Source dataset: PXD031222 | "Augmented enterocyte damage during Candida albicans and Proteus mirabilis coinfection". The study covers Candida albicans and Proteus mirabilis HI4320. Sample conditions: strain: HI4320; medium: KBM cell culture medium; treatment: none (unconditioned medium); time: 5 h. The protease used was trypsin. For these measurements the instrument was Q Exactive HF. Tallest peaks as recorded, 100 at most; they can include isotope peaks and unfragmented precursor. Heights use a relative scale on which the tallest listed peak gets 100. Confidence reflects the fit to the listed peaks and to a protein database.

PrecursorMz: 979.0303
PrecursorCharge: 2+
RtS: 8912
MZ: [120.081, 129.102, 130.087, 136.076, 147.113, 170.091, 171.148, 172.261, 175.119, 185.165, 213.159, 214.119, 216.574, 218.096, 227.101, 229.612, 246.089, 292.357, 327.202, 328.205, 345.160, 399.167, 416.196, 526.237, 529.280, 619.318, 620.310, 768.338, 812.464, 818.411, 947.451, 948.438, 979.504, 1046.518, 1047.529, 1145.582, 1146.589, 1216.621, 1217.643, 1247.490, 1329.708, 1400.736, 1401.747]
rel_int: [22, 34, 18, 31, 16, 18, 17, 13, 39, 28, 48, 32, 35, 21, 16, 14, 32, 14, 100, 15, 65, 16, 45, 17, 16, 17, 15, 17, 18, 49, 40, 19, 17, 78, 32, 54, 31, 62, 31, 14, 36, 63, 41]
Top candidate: IVNMVALAVVEAQTQSQR
Reliability: secure
Alternative assignments: none
Formula: C83H145N25O27S
Monoisotopic mass: 1956.0462 Da
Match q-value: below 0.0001
Protein: NADP-dependent malic enzyme (maeB, B4EY66)
Protein positions: 743-760
Taxon: Proteus mirabilis
Neutral mass: 1956.046 Da
Peak assignments: 175.119 -> y1; 185.165 -> a2; 213.159 -> b2; 214.119 -> int(VN); 218.096 -> int(NM-CO); 246.089 -> int(NM); 327.202 -> b3; 328.205 -> b3 13C; 345.160 -> int(VNM); 416.196 -> int(NMVA); 619.318 -> y5; 812.464 -> b8; 818.411 -> y7; 947.451 -> y8; 1046.518 -> y9; 1047.529 -> y9 13C; 1145.582 -> y10; 1146.589 -> y10 13C; 1216.621 -> y11; 1329.708 -> y12; 1400.736 -> y13; 1401.747 -> y13 13C